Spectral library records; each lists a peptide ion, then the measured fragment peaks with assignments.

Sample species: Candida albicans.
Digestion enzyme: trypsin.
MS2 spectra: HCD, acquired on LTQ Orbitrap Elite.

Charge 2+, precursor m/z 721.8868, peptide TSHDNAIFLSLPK
101.0720	17	?
102.0560	9	?
105.0668	6	?
110.0722	43	H immonium
120.0817	39	F immonium
129.1033	51	y1-H2O
130.0871	14	y1-NH3
136.0766	49	?
143.1183	5	?
147.1136	35	y1
155.0825	6	?
158.0933	5	?
159.0921	8	?
171.1134	5	?
173.1295	10	?
175.1201	20	?
183.1140	6	?
183.1500	5	?
185.1659	6	?
187.1086	9	?
187.1454	9	?
197.1297	6	?
200.1408	10	?
201.1250	20	?
215.1406	8	?
216.0989	18	?
225.0996	6	?
226.1563	17	y2-H2O
228.1356	9	?
229.1195	15	?
233.1655	7	?
242.1515	6	?
244.1670	100	y2
249.1619	14	?
251.1516	5	?
253.0946	6	?
261.1600	7	?
276.1029	12	?
277.1561	7	?
284.1614	7	?
294.1835	6	?
310.1785	5	?
316.1658	5	?
328.1540	6	?
329.1854	5	?
342.2050	8	?
357.2522	6	y3
464.2534	24	?
477.2424	8	?
576.3102	6	?
579.3332	5	?
599.2294	7	?
626.2526	8	b6
627.8547	8	y11^2
689.4078	8	?
705.3251	7	?
723.8766	17	?
739.3438	6	b7
788.4650	13	?
842.3891	8	?
1041.5361	9	?
1068.5077	6	b10-H2O
1131.5894	5	?
1200.5739	7	?
Estimated confidence: 0.99

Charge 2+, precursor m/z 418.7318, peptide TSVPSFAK
101.0719	11	?
102.0559	25	?
110.0722	57	?
112.0878	6	?
115.0874	7	?
116.0714	14	?
120.0816	100	F immonium
129.1030	55	y1-H2O
130.0870	30	y1-NH3
133.0865	7	?
136.0764	58	?
143.0824	6	?
143.1185	6	?
147.1136	51	y1
156.0774	12	?
157.0978	6	?
157.1343	6	?
158.0930	15	?
159.1132	6	?
161.0929	16	a2
166.0621	7	?
171.0774	14	b2-H2O
173.1293	15	?
175.1199	63	?
177.1031	24	?
185.0931	8	?
185.1295	7	?
189.0881	20	b2
199.1815	20	?
200.1404	11	y2-H2O
201.1245	9	y2-NH3
204.1357	8	?
218.1517	8	y2
226.0838	7	?
226.1196	10	?
232.1415	7	?
233.1661	9	?
234.1457	9	?
245.1296	8	?
260.1983	17	?
270.1469	8	b3-H2O
275.1565	6	y5^2
288.2040	7	?
310.1160	21	?
314.1514	7	internal PSF-H2O
321.1574	9	?
332.1627	10	internal PSF
333.1919	11	?
338.1839	27	?
365.2213	7	y3
392.1722	8	?
403.1960	7	?
409.7147	6	?
451.2687	18	?
452.2578	9	y4
480.2588	9	?
485.3119	8	?
522.3062	8	?
549.3064	39	y5
596.3456	6	?
602.2209	6	?
610.2805	8	?
633.3141	7	?
648.3800	7	y6
Estimated confidence: 0.99

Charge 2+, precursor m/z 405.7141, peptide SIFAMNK
102.0558	4	?
104.0537	16	M immonium
110.0721	21	?
120.0816	45	F immonium
122.0720	4	?
128.1078	7	?
129.0664	3	?
129.1030	31	y1-H2O
130.0660	4	?
130.0870	12	y1-NH3
131.0822	4	?
132.0818	4	?
133.0615	22	?
136.0764	9	?
141.1029	4	?
143.1184	3	?
147.1135	21	y1
157.1344	7	?
158.0931	3	?
159.0925	9	?
159.1128	4	?
171.1136	3	?
173.1294	100	a2
175.1198	16	?
183.1502	7	?
183.1863	3	?
191.1188	7	internal FA-CO
196.1455	13	?
197.1295	6	?
201.1244	11	b2
204.1352	4	?
207.1135	16	?
211.1453	4	?
214.1560	9	?
219.1139	11	internal FA
224.1403	8	?
226.1199	7	?
228.6511	7	?
233.1657	4	?
234.1462	4	?
242.1508	4	?
244.1304	8	y2-NH3
244.1668	10	?
246.0919	3	internal MN
261.1572	20	y2
262.1378	4	?
301.1306	7	?
324.6841	5	?
359.2406	3	?
377.1666	3	?
392.1991	10	y3
395.2238	4	?
396.7620	3	?
429.7346	4	?
430.2365	5	?
438.7410	4	?
439.2367	6	?
456.2953	28	?
463.2352	8	y4
476.3118	4	?
569.3810	9	?
602.3909	3	?
610.3041	16	y5
676.3574	4	?
Estimated confidence: 0.98

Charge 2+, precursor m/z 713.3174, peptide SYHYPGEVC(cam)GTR
110.0722	61	H immonium
120.0815	2	?
122.0721	4	?
129.1031	8	?
130.0873	2	?
136.0763	19	Y immonium
138.0669	6	?
147.1135	7	?
167.0931	3	?
175.1200	8	y1
178.0622	2	?
187.1457	2	?
195.0891	9	?
201.1245	3	?
216.1355	4	?
223.1088	8	a2
234.1460	20	?
251.1036	4	b2
263.1521	2	?
272.1359	2	?
273.1357	19	internal YH-CO
284.1276	2	internal PGE
289.1632	10	?
301.1308	24	internal YH
316.1524	4	?
329.1252	2	?
342.1578	3	?
344.1738	3	?
347.2305	10	?
348.1209	7	?
366.1315	23	?
370.1529	27	b3-H2O
388.1635	68	b3
438.2079	2	y8^2
451.2198	5	?
457.1836	2	?
462.2588	6	?
479.2158	3	?
492.1873	2	?
493.2231	2	y4
520.2442	2	?
523.2325	7	a4
541.3481	3	?
549.2959	3	?
551.2272	10	b4
551.7061	3	?
566.2556	2	?
583.2255	2	?
584.2720	3	?
588.2693	5	y10^2
592.2898	5	y5
601.2308	4	?
686.3269	6	?
694.3444	5	?
715.4204	3	?
778.3536	6	y7
857.3928	4	y8-H2O
858.3829	4	y8-NH3
871.4320	3	?
875.4084	100	y8
954.4414	3	?
1021.4414	2	y9-NH3
1038.4718	27	y9
1175.5304	3	y10
Estimated confidence: 0.99